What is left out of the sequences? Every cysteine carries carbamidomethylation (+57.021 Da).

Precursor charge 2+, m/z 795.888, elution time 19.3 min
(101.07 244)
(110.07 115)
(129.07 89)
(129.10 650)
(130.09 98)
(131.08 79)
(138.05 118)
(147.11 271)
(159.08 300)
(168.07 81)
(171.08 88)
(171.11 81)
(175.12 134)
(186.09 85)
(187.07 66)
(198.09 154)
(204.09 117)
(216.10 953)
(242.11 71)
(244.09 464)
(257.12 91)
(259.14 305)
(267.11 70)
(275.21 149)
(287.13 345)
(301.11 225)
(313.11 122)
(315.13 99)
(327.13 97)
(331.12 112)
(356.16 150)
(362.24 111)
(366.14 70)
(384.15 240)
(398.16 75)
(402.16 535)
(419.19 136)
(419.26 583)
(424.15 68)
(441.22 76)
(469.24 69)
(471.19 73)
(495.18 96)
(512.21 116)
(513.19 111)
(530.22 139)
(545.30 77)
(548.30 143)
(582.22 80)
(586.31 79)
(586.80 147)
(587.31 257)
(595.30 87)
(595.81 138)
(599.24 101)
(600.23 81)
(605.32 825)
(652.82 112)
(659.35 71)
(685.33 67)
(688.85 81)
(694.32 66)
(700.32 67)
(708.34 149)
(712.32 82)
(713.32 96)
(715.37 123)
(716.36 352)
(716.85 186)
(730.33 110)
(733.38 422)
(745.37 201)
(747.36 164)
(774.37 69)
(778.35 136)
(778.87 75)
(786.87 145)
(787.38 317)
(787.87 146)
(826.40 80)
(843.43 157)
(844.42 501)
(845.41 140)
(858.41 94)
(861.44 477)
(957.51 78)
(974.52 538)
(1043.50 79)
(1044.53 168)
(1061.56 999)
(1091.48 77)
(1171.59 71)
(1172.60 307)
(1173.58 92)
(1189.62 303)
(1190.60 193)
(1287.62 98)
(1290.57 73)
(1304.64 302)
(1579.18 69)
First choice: TGGADQSLQQGEGSKK
Confidence: high, 99%
Not ruled out: none in contention
Theoretical neutral mass: 1589.7645 Da | Share of listed intensity explained: 75% | Taxon: Homo sapiens | Neutral mass: 1589.761 Da
Peak assignments:
mz,ion
147.11,y_1
275.21,y_2
362.24,y_3
419.26,y_4
548.30,y_5
605.32,y_6
733.38,y_7
861.44,y_8
974.52,y_9
1061.56,y_10
1189.62,y_11
1304.64,y_12
652.82,y_12++
716.85,y_14++
745.37,y_15++
159.08,b_2
216.10,b_3
287.13,b_4
402.16,b_5
530.22,b_6
730.33,b_8
129.10,y_1-H2O
130.09,y_1-NH3
715.37,y_7-H2O
716.36,y_7-NH3
843.43,y_8-H2O
844.42,y_8-NH3
957.51,y_9-NH3
1044.53,y_10-NH3
1172.60,y_11-NH3
586.31,y_11-H2O++
586.80,y_11-NH3++
1287.62,y_12-NH3
708.34,y_14-NH3++
198.09,b_3-H2O
384.15,b_5-H2O
512.21,b_6-H2O
513.19,b_6-NH3
599.24,b_7-H2O
600.23,b_7-NH3
712.32,b_8-H2O
131.08,a_2
259.14,a_4
787.38,precursor-NH3++
129.07,GA internal
186.09,QG internal
187.07,AD internal
244.09,DQ internal
257.12,QQ internal
301.11,GGAD internal
313.11,DQS-H2O internal
315.13,ADQ internal
331.12,DQS internal
101.07,immonium Q

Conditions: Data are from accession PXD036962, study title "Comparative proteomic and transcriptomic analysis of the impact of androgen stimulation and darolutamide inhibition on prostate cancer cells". The sample derives from Homo sapiens. Recorded for this sample: strain: VCaP; material: prostate cancer cell line. Protease for the digest: trypsin. The spectra come from Q Exactive Plus, and fragmentation was by HCD.